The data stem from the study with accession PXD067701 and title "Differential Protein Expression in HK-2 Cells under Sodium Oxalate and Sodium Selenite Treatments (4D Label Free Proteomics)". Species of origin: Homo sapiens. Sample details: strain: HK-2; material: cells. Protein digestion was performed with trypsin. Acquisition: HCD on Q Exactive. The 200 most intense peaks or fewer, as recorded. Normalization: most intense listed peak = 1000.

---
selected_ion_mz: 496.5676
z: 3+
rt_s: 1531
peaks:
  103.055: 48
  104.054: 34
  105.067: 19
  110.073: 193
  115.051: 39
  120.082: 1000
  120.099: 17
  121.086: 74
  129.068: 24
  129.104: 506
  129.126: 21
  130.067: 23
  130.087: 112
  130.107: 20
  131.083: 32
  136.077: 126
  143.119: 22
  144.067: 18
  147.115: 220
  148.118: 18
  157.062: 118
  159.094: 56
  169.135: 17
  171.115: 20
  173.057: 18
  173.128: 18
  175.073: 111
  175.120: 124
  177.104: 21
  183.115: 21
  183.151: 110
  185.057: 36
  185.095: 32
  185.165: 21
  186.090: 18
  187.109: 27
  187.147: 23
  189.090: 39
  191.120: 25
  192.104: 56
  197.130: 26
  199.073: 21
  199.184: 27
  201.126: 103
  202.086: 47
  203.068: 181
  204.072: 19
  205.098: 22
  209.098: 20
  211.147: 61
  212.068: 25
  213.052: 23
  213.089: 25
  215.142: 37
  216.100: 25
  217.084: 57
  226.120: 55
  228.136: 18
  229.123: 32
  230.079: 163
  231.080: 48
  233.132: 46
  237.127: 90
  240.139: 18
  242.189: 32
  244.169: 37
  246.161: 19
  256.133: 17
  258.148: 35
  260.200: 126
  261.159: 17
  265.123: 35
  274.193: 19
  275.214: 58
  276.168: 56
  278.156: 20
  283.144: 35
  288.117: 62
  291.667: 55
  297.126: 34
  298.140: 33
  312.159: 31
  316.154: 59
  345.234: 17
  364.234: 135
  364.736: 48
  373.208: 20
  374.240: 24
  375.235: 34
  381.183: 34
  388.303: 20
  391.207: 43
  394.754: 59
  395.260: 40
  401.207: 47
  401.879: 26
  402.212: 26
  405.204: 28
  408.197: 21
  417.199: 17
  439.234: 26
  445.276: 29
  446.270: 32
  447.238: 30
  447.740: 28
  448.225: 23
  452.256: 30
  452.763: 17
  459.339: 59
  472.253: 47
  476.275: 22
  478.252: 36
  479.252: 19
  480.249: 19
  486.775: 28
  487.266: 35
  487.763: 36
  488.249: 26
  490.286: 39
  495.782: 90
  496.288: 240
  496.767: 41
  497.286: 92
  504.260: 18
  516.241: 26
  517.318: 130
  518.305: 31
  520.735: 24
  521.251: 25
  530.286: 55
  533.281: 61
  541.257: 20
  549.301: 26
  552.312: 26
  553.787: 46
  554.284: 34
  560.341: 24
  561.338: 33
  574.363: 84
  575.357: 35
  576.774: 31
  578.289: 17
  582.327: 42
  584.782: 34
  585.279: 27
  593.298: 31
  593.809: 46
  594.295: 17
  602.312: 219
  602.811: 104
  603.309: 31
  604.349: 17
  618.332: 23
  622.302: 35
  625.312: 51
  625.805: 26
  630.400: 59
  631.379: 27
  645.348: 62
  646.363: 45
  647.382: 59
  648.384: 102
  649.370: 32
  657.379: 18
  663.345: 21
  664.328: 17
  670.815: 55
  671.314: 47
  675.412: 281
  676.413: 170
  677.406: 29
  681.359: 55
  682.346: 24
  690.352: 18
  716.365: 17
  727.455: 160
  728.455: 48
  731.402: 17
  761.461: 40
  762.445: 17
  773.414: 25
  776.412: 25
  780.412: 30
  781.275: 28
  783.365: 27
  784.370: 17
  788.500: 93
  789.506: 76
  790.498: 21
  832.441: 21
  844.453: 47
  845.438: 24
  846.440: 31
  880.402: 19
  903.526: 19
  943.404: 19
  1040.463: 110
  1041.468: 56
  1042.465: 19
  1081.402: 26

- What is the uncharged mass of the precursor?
  1486.681 Da [(m/z − 1.00728) × 3].

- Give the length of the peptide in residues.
  Its length is 12 residues.

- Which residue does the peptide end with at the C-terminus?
  Lysine (K)

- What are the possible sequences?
  1. FGDKPC[Carbamidomethyl]C[Carbamidomethyl]FTDLK: very strong, 99%

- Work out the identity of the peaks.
  147.115: y1
260.200: y2
476.275: y4
943.404: y7
1040.463: y8
520.735: y8^2+
584.782: y9^2+
670.815: y11^2+
205.098: b2
448.225: b4
129.104: y1-H2O
130.087: y1-NH3
242.189: y2-H2O
216.100: b4-NH3^2+
177.104: a2
781.275: int(PC[Carbamidomethyl]C[Carbamidomethyl]FTD)
120.082: imm. F
121.086: imm. F isotope
148.118: y1 isotope
585.279: y9^2+ isotope
671.314: y11^2+ isotope
1041.468: y8 isotope
1042.465: y8 2nd isotope

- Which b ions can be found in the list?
  b2 and b4.

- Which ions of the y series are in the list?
  y1, y2, y4, y7, y8, y9 and y11.